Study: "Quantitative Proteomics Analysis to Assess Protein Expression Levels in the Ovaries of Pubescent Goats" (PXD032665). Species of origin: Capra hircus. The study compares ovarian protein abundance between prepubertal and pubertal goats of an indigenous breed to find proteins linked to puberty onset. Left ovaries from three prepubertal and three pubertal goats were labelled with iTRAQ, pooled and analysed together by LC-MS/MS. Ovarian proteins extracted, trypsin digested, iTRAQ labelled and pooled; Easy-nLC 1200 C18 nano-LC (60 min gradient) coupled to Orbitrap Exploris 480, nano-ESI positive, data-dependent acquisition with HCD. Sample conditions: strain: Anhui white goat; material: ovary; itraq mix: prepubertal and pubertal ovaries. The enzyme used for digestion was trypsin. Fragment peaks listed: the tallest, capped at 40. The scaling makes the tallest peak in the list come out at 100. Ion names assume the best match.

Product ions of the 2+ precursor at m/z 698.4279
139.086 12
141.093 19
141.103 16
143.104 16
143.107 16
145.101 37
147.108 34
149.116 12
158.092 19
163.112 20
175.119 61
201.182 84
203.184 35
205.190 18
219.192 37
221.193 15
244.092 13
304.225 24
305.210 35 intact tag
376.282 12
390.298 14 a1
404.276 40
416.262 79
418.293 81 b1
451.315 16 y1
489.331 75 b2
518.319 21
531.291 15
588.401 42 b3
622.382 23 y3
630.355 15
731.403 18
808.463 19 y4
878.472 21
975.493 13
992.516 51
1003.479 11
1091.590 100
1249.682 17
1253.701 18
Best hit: [iTRAQ8plex]-LAVWGNK[iTRAQ8plex]
ID confidence: confident
Competing matches: none close
Modified residues: an iTRAQ 8-plex tag on the N-terminus and an iTRAQ 8-plex tag on K7
Calculated monoisotopic mass: 1394.8495 Da
Error: -5.9 ppm
Matched intensity: 25%
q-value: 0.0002
Residues the ladder does not order: G5-N6
Probable second peptide in the scan: [iTRAQ8plex]-VNFTVDQIR (2+), giving y1 175.12, y3 416.26, b2 518.32, y5 630.36, y6 731.40, y7 878.47, y8 992.52